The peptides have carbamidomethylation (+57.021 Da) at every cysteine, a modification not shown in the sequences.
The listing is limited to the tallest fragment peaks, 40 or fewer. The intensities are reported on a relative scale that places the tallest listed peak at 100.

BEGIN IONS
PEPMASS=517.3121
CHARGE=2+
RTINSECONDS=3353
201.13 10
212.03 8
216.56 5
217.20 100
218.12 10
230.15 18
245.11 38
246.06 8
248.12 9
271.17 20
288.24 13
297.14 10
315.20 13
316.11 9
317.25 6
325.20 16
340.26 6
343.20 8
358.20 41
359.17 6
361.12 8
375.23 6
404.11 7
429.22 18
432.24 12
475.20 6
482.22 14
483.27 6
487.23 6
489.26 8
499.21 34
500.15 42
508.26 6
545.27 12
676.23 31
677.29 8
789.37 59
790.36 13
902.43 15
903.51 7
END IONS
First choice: MLLMLALTK
How sure: secure
PTMs: none; Chemical formula: C47H88N10O11S2; Share of listed intensity explained: 61%; Protein's organism: Bacillus subtilis; Measured neutral mass: 1032.610 Da
Assignments: 217.20: a2 | 789.37: y7 | 358.20: b3 | 245.11: b2 | 676.23: y6 | 230.15: y2-18 | 902.43: y8 | 790.36: y7 13C | 432.24: y4 | 545.27: y5 | 248.12: y2 | 361.12: y3 | 489.26: b4 | 677.29: y6 13C | 343.20: y3-18 | 903.51: y8 13C | 508.26: p-18^2 | 359.17: b3 13C | 340.26: b3-18 | 216.56: y4^2

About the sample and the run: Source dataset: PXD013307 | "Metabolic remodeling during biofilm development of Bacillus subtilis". Source species: Bacillus subtilis subsp. subtilis NCIB 3610 = ATCC 6051 = DSM 10. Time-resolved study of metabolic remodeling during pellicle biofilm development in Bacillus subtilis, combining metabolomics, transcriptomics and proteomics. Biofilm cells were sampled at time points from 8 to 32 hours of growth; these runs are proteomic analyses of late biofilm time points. Sample details: strain: NCIB 3610; material: pellicle biofilm cells; time: 32 h. Digested with trypsin. Ions fragmented via HCD. Fragment masses are of low resolution, good to about 0.5 m/z.